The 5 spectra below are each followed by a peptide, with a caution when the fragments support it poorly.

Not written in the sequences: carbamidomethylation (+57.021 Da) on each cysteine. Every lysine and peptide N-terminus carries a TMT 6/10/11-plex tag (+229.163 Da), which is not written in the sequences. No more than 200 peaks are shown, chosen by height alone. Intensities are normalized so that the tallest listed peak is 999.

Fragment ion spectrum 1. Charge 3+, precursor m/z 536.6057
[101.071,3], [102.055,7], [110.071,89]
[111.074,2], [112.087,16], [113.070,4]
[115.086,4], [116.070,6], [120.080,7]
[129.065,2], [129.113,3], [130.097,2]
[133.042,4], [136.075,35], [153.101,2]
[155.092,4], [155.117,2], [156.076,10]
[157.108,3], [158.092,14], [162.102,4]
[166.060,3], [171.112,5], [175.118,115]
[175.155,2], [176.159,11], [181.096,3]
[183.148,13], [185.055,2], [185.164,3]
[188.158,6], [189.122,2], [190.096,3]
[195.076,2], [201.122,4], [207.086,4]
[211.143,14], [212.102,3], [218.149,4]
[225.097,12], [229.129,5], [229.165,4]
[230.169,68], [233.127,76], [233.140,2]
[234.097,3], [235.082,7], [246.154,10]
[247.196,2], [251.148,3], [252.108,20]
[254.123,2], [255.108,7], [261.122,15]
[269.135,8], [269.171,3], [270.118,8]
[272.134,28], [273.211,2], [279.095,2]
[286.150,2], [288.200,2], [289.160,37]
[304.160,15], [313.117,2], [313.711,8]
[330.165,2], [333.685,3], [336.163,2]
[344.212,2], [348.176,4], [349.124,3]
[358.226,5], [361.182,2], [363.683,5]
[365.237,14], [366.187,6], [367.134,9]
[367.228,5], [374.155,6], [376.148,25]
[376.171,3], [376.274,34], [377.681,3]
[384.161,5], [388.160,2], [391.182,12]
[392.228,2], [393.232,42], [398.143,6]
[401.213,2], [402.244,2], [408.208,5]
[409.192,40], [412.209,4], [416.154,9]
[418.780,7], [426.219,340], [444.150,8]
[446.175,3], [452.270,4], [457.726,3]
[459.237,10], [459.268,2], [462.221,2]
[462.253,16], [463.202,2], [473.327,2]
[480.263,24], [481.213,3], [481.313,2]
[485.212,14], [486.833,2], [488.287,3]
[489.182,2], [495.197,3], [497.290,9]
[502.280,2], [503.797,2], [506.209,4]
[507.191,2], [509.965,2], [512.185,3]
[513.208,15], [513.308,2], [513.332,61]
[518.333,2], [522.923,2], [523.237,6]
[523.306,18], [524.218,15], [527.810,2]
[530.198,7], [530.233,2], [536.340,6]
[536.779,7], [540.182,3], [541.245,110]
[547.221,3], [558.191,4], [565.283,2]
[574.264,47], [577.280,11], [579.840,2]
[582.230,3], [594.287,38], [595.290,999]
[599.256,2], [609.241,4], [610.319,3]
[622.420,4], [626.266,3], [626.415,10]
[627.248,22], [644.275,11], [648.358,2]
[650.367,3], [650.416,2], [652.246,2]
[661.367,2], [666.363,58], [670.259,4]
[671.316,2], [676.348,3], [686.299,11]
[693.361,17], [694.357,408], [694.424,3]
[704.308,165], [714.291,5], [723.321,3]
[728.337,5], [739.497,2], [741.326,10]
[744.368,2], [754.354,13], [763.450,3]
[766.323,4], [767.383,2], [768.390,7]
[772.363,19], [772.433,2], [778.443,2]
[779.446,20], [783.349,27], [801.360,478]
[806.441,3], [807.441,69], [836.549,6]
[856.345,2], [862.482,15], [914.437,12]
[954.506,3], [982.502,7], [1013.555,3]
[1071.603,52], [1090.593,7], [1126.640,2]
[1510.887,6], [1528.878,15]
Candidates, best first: {"YSDVLPYDHNR": "very high, 99%"}
What each peak is:
- 110.071: immonium H
- 111.074: immonium H iso1
- 112.087: immonium R-NH3
- 129.113: immonium R
- 136.075: immonium Y
- 157.108: y1-H2O
- 158.092: y1-NH3
- 175.118: y1
- 183.148: internal LP-CO
- 211.143: internal LP
- 230.169: tag ion
- 233.127: internal PY-CO
- 252.108: internal HN
- 261.122: internal PY
- 272.134: y2-NH3
- 279.095: internal YD
- 289.160: y2
- 365.237: a1
- 367.134: internal DHN
- 376.148: internal PYD
- 393.232: b1
- 408.208: y3-H2O
- 409.192: y3-NH3
- 416.154: internal YDH
- 426.219: y3
- 452.270: a2
- 457.726: y7 2+
- 462.253: b2-H2O
- 480.263: b2
- 513.208: internal PYDH
- 523.237: y4-H2O
- 524.218: y4-NH3
- 530.198: internal YDHN
- 541.245: y4
- 577.280: b3-H2O
- 595.290: b3
- 627.248: internal PYDHN
- 666.363: a4
- 676.348: b4-H2O
- 686.299: y5-H2O
- 694.357: b4
- 704.308: y5
- 779.446: a5
- 783.349: y6-H2O
- 801.360: y6
- 807.441: b5
- 914.437: y7

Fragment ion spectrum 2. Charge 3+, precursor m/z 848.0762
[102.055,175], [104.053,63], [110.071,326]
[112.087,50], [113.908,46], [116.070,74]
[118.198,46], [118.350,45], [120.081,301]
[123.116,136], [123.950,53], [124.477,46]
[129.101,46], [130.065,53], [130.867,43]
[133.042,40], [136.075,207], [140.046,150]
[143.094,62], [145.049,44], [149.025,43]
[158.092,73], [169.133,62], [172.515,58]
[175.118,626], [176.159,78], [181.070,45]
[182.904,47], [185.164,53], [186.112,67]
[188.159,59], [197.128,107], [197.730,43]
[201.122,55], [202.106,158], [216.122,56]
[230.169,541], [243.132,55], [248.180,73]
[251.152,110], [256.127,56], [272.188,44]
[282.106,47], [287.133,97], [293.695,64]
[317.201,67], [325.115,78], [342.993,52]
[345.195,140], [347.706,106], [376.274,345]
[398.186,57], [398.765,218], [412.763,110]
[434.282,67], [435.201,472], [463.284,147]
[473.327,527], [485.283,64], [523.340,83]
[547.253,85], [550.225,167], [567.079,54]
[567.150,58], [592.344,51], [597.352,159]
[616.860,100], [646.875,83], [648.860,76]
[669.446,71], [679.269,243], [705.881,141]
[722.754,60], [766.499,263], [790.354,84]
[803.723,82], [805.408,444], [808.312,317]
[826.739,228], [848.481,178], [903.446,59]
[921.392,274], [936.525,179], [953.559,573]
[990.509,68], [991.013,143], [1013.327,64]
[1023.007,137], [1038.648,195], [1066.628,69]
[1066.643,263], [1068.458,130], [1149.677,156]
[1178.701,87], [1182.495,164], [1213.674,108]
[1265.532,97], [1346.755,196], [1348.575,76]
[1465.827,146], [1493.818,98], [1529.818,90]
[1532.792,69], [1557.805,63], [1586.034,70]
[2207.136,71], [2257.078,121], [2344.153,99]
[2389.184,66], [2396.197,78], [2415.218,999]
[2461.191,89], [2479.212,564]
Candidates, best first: no peptide assigned

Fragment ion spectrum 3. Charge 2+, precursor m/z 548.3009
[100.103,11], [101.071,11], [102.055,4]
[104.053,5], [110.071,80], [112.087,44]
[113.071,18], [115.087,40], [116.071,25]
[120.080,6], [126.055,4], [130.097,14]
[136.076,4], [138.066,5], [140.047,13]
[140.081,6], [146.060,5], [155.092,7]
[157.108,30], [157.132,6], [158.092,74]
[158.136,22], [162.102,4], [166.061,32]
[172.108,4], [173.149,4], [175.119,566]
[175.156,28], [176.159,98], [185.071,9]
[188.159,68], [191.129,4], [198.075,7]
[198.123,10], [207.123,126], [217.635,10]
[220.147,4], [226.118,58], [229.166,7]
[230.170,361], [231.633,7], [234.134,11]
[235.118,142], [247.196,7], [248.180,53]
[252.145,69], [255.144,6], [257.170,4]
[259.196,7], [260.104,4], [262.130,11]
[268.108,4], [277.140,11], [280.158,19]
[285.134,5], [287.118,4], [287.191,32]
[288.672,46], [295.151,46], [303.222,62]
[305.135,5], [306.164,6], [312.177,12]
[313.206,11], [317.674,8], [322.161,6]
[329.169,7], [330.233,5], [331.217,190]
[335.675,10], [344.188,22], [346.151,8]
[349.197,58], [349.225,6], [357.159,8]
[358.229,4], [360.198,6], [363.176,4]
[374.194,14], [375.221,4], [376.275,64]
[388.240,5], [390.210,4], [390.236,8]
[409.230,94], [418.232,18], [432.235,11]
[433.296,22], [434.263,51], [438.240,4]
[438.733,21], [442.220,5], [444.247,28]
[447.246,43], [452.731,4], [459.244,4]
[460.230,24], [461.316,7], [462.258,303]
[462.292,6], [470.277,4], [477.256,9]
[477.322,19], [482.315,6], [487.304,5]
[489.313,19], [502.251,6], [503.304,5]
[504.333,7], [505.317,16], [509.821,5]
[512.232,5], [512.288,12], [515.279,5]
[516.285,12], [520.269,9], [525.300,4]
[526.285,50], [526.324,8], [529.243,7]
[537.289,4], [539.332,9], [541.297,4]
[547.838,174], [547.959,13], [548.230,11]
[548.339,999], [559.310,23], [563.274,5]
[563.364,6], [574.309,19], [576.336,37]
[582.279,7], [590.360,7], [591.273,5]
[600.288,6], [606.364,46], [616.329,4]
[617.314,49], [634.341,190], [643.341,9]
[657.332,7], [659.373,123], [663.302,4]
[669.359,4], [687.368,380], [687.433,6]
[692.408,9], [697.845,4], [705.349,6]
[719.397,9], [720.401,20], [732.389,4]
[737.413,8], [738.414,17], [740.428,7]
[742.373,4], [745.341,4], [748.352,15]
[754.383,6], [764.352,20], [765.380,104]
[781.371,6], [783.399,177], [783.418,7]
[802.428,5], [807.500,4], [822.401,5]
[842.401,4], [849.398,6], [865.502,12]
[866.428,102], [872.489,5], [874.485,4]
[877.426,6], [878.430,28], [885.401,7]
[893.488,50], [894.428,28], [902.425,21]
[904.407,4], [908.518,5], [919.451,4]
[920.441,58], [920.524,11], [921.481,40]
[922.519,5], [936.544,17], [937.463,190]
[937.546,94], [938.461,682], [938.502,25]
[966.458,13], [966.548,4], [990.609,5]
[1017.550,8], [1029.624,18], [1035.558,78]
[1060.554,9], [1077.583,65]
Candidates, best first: {"TMPQPHR": "high, 85%"}
What each peak is:
- 101.071: immonium Q
- 104.053: immonium M
- 110.071: immonium H
- 112.087: immonium R-NH3
- 157.108: y1-H2O
- 158.092: y1-NH3
- 175.119: y1
- 230.170: tag ion
- 295.151: y2-NH3
- 303.222: a1
- 312.177: y2
- 317.674: y5 2+
- 331.217: b1
- 357.159: internal MPQ
- 363.176: internal QPH
- 409.230: y3
- 434.263: a2
- 444.247: b2-H2O
- 452.731: b6-NH3 2+
- 460.230: internal PQPH
- 462.258: b2
- 537.289: y4
- 541.297: b3-H2O
- 559.310: b3
- 617.314: y5-NH3
- 634.341: y5
- 659.373: a4
- 669.359: b4-H2O
- 687.368: b4
- 748.352: y6-NH3
- 765.380: y6
- 893.488: a6
- 921.481: b6

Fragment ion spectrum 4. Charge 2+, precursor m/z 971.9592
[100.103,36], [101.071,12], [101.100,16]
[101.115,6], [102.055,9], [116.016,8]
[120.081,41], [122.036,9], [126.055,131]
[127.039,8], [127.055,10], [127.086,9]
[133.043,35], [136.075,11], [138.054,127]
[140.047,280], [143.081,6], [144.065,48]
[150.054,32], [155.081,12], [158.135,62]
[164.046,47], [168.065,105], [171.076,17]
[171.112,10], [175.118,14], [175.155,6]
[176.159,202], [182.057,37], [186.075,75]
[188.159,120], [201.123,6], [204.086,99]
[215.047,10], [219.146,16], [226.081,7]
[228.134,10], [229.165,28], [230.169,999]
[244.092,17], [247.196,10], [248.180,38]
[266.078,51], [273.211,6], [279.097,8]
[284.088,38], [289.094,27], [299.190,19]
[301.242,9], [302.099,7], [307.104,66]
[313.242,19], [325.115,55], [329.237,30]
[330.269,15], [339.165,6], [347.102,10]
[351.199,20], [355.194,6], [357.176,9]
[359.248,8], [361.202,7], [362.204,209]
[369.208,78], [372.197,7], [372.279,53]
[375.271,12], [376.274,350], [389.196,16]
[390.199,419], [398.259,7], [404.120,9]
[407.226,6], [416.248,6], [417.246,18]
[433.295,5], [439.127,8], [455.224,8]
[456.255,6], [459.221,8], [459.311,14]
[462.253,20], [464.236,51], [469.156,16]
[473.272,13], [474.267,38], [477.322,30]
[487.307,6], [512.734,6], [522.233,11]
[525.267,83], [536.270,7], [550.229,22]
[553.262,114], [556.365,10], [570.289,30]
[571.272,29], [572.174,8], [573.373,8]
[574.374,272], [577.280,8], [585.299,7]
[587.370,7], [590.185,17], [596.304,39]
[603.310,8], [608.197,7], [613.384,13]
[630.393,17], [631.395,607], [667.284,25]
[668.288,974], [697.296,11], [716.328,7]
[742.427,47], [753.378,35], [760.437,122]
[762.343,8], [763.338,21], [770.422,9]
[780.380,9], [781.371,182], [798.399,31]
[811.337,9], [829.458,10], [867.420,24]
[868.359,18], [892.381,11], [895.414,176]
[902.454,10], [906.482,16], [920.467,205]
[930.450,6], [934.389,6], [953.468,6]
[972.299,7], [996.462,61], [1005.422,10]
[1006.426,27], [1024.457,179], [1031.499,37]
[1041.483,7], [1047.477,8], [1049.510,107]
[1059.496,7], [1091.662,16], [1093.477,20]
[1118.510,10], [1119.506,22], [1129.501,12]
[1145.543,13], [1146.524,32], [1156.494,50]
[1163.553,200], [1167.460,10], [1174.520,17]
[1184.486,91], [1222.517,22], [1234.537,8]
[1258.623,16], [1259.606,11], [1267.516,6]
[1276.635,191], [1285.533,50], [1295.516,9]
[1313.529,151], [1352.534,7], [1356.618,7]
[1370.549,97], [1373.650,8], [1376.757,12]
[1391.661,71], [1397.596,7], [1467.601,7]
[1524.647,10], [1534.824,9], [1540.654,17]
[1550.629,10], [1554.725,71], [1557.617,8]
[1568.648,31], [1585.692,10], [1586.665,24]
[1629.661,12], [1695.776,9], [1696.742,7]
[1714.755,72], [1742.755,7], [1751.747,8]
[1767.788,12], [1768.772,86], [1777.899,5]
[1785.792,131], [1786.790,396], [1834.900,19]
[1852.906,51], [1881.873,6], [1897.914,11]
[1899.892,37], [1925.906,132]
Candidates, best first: unidentified

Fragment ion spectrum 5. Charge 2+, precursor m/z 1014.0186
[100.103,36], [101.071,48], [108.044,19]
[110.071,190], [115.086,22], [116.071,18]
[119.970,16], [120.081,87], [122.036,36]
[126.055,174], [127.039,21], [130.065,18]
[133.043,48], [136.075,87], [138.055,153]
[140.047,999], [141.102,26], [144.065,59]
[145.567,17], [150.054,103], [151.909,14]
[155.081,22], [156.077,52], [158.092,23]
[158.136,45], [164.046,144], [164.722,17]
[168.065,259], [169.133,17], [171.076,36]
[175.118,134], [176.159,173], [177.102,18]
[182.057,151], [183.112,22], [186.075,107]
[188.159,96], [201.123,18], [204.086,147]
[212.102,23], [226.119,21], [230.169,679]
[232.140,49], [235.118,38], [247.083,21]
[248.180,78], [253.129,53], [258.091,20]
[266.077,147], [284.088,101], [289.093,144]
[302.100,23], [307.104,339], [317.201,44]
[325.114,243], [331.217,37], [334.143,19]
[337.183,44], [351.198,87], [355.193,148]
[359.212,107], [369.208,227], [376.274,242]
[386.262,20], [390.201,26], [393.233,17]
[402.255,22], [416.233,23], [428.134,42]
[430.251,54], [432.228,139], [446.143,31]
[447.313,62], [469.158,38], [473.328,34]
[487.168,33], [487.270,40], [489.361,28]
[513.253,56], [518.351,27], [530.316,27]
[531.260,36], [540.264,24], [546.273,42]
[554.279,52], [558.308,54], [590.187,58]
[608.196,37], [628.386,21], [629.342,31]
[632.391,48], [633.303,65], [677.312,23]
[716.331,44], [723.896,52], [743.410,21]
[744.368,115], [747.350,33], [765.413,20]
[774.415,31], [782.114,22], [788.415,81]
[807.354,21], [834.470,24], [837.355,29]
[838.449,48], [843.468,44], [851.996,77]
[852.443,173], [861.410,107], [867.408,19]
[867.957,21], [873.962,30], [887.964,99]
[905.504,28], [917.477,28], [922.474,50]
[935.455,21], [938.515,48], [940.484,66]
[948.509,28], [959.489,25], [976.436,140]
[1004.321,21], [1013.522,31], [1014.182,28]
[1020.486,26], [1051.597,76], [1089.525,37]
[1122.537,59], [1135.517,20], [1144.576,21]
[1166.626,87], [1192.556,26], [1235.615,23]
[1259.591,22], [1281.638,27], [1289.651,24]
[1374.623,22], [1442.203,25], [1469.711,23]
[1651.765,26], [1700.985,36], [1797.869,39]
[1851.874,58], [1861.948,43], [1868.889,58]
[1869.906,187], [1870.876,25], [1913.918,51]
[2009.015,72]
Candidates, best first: unassigned

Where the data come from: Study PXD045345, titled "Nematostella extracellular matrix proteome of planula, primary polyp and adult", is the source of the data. Derived from Nematostella vectensis. Peptides were produced with trypsin as the protease. What were the spectra measured on? Q Exactive.